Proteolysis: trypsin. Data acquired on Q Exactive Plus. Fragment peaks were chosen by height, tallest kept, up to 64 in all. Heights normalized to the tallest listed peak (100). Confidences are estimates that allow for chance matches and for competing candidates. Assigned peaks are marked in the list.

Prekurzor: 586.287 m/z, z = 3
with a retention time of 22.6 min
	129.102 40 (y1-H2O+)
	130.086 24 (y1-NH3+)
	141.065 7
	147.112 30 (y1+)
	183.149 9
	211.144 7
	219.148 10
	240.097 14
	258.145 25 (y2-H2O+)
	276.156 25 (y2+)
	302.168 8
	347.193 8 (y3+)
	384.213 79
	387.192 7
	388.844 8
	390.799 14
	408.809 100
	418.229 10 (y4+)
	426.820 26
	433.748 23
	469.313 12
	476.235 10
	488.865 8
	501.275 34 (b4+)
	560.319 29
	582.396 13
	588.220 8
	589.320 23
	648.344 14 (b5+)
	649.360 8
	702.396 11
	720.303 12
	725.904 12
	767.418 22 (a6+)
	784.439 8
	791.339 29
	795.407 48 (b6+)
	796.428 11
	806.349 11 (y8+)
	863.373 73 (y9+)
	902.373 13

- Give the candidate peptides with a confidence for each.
  RKTDFFVGGESDAAEK 0.99

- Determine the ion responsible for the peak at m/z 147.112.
  m/z 147.112 is identified as y1+, representing the last residue (K), charge 1+.

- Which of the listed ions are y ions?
  y1, y2, y3, y4, y8 and y9.